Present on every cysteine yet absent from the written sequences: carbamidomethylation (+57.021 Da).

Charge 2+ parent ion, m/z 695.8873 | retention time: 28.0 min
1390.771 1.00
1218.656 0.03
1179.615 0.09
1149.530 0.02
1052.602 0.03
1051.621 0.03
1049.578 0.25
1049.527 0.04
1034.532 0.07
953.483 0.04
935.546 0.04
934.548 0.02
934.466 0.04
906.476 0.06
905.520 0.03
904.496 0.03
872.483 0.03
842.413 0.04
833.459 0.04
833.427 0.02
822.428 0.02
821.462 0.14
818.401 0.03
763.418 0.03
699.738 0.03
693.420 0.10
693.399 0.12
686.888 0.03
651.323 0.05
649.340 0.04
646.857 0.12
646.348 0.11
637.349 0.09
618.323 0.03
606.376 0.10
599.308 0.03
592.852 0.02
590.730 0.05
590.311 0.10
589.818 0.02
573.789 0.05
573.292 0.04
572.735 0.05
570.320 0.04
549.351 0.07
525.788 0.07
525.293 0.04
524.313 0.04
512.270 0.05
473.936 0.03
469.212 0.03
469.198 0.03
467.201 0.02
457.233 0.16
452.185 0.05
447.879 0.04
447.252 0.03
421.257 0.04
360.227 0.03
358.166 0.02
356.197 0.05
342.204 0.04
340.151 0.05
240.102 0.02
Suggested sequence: VLEDIQSGKFVR (prob. 99%)
Modified residues: none | Formula: C62H103N17O19 | Share of listed intensity explained: 54% | Protein: Ketol-acid reductoisomerase (NADP(+)) (ilvC, B8GXW2) | Protein's organism: Caulobacter vibrioides
Identified fragments: y3+ 421.257 | y4+ 549.351 | y5+ 606.376 | y6+ 693.399 | y7+ 821.462 | y8+ 934.548 | y9+ 1049.578 | y9++ 525.293 | y10++ 589.818 | y11++ 646.348 | b3+ 342.204 | b4+ 457.233 | b5+ 570.320 | b8+ 842.413 | y11-H2O++ 637.349 | b9-NH3+ 953.483 | precursor-H2O++ 686.888 | precursor+ 1390.771
Likely co-fragmented peptide: LNQEAAIAMTAGAK, 2+, precursor 694.86. Ions: b3+ 356.197 | y7+ 649.340 | y9+ 833.459 | y10+ 904.496

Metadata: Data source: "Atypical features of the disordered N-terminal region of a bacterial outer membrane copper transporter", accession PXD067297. Species: Caulobacter vibrioides NA1000. Sample conditions: strain: NA1000; medium: PYE. Peptides were generated by digestion with trypsin. Data were collected on timsTOF Pro.